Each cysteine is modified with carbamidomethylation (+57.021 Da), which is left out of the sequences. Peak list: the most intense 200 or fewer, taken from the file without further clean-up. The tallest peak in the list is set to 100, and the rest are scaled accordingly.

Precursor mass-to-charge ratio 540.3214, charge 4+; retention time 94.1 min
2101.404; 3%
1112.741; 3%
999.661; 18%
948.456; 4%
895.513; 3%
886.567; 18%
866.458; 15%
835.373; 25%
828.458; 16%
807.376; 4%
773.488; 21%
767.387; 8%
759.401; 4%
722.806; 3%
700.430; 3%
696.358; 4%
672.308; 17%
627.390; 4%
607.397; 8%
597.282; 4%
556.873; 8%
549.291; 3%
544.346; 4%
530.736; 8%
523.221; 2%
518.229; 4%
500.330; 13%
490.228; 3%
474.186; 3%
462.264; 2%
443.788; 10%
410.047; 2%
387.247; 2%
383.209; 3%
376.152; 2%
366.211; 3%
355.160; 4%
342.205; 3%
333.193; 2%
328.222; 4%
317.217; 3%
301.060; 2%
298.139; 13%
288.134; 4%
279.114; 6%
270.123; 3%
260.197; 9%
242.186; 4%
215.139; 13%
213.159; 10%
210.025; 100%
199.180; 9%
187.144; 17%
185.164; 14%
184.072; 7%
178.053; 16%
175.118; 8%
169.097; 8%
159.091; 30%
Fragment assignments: 159.091 -> immonium W; 773.488 -> y7+; 886.567 -> y8+; 999.661 -> y9+; 298.139 -> int. PAE; 500.330 -> y9++; 443.788 -> y8++; 260.197 -> y2+; 556.873 -> y10++; 607.397 -> y11++; 355.160 -> int. PAEG; 544.346 -> y5+; 242.186 -> b2+; 759.401 -> b7+; 328.222 -> int. TII; 700.430 -> y12++; 1112.741 -> y10+; 387.247 -> y7++
Candidates:
1. LKPAEGYWTIILTKQGVLK, firm, 99%
Calculated monoisotopic mass: 2157.2562 Da
Error: +0.2 ppm
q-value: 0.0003
Protein's organism: Salmo salar
Observed mass: 2157.256 Da
Order not fixed by the main ion series: L1-K2, P3-Y7, T13-K14, Q15-V17, L18-K19

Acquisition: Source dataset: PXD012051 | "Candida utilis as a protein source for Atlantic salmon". The sample was sourced from Salmo salar. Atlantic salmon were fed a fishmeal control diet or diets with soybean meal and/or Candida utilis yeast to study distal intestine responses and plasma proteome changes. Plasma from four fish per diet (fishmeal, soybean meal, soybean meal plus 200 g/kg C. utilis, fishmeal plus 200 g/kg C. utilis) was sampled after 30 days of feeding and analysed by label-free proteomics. Sample details: material: blood plasma. Digest: trypsin. Instrument: Q Exactive.